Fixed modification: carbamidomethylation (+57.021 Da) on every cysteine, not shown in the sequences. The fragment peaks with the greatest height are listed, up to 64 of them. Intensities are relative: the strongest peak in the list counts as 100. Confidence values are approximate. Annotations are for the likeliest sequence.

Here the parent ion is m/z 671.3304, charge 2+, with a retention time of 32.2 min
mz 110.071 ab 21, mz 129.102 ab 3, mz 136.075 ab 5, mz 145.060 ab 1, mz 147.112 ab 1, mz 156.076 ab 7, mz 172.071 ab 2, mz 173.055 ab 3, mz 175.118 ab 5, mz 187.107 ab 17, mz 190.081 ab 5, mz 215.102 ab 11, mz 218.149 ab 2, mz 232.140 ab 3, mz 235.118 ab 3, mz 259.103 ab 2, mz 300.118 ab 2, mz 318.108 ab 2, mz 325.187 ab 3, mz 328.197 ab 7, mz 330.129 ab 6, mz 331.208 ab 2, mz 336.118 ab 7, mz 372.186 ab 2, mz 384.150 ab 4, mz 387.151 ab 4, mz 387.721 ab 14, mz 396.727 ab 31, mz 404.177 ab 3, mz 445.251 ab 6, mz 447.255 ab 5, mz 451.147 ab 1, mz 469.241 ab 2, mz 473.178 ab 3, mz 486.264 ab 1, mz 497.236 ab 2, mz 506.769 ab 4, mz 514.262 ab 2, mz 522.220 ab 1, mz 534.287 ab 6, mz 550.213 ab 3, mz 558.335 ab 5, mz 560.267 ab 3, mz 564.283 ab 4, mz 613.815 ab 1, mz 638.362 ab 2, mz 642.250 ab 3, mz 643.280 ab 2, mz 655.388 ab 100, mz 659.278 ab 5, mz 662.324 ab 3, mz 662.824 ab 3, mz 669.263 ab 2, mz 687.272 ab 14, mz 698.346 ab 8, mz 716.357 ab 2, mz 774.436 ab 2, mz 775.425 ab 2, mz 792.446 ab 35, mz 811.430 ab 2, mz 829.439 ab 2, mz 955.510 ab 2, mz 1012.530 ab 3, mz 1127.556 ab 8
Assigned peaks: none
Suggested sequence: no confident match

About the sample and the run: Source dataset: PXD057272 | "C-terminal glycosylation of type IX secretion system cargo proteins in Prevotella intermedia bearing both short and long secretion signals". The origin of the sample is Prevotella intermedia ATCC 25611 = DSM 20706. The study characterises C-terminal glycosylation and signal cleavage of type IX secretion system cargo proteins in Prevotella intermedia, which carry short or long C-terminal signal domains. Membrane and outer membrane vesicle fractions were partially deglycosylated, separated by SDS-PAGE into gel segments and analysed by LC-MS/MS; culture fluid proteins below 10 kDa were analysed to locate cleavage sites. The enzyme used for digestion was trypsin. Source instrument: Orbitrap Fusion Lumos.